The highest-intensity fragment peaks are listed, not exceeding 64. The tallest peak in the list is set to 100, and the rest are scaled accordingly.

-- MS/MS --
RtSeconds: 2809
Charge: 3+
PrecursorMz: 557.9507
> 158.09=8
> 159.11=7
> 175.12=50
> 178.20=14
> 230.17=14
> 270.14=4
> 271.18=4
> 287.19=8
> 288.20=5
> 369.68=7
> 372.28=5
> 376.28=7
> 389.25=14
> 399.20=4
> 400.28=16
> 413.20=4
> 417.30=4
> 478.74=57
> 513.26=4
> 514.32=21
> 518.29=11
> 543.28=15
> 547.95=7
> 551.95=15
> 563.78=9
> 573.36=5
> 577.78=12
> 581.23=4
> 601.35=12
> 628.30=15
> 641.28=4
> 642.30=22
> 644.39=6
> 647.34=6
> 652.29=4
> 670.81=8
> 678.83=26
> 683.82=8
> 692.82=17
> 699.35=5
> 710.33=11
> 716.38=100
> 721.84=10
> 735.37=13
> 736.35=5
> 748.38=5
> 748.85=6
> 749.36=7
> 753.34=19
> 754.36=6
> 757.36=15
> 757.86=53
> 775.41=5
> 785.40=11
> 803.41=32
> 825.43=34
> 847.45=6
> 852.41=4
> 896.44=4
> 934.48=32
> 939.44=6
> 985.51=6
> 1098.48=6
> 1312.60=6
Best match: [TMT6plex]-GLNSDSVTEETLR, carrying a sodium ion in place of a proton (+21.982 Da) at an undetermined site
Match confidence: probable
Could also be: n/a
Source protein: Carbamoyl-phosphate synthase [ammonia], mitochondrial (Cps1, Q8C196)
Ion assignments: y1 = 175.12, y8 = 934.48, b3 = 514.32, b2 = 400.28, precursor-18^3+ = 551.95, whole tag = 230.17, y3 = 389.25, b4 = 601.35, y4 = 518.29, b1 = 287.19, y1-17 = 158.09, y7 = 847.45, y5 = 647.34, y6 = 748.38, a2 = 372.28, a4 = 573.36, y2 = 288.20, y2-17 = 271.18

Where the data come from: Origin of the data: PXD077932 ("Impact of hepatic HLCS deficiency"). Material from Mus musculus was analysed. Digestion protease: trypsin. The spectra come from Orbitrap Fusion Lumos, and fragmentation was by HCD.